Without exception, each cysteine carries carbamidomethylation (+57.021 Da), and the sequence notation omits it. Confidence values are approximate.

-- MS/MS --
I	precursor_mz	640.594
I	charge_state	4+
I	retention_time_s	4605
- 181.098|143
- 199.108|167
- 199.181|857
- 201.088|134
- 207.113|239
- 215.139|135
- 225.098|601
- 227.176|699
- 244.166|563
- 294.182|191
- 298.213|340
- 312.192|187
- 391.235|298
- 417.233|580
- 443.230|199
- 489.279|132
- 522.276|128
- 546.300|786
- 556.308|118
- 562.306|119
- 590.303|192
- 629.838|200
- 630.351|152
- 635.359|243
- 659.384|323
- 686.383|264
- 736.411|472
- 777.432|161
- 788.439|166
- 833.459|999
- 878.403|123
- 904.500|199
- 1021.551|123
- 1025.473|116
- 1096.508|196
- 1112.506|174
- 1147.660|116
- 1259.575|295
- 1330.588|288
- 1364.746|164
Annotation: 244.17 = y(2) +PK; 391.24 = y(3) +F; 522.28 = y(4) +M; 635.36 = y(5) +L; 736.41 = y(6) +T; 833.46 = y(7) +P; 417.23 = y(7)++; 904.50 = y(8) +A; 227.18 = b(2) +IL; 298.21 = b(3) +A; 199.18 = a(2); 181.10 = internal PT-H2O; 199.11 = internal PT; 215.14 = internal TL; 294.18 = internal PTL-H2O; 312.19 = internal PTL; 443.23 = internal PTLM; 590.30 = internal PTLMF
Match: ILAYGDAATHPLDFAVAPTLMFPK (confidence 90%)
Modified residues: none
Chemical formula: C121H183N27O32S
Calculated mass: 2558.3243 Da
Backbone bonds with an ion: 9 of 23
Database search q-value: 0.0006
Neutral mass: 2558.347 Da
Residues the ladder does not order: Y4-V16, P23-K24

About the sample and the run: The digesting enzyme was trypsin. The fragments were produced by HCD.